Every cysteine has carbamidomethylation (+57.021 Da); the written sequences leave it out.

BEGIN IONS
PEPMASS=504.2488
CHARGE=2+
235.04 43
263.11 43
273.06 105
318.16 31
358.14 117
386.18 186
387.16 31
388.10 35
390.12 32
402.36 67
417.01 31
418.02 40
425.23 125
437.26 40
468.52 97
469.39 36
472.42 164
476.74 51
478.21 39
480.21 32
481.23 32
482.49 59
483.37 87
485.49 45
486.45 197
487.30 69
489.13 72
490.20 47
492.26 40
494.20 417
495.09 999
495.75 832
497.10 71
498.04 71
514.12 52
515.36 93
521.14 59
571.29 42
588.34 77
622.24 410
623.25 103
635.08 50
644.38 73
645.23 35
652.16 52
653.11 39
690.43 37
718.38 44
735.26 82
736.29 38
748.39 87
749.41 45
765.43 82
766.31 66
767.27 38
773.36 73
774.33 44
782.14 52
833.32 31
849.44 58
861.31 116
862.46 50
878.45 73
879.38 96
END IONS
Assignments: 437.26 [y3], 494.20 [y4], 622.24 [y5], 735.26 [y6], 849.44 [y7], 425.23 [y7 2+], 273.06 [b3], 386.18 [b4], 514.12 [b5], 571.29 [b6], 833.32 [b8], 497.10 [b5-NH3], 358.14 [a4], 495.09 [precursor-H2O 2+], 387.16 [b4 13C], 623.25 [y5 13C], 736.29 [y6 13C]
Possible peptides:
1) ASNLQGFDR | 99%
Precursor mass error: -0.2 ppm; Intensity explained: 44%; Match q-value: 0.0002; Stretches of unproven order: A1-S2, F7-D8

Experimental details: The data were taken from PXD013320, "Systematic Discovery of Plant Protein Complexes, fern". Sample origin: Ceratopteris richardii. Peptides were generated by digestion with trypsin. Tandem mass spectra were obtained on Orbitrap Fusion. Fragments were measured at unit resolution, so match them within 0.5 m/z.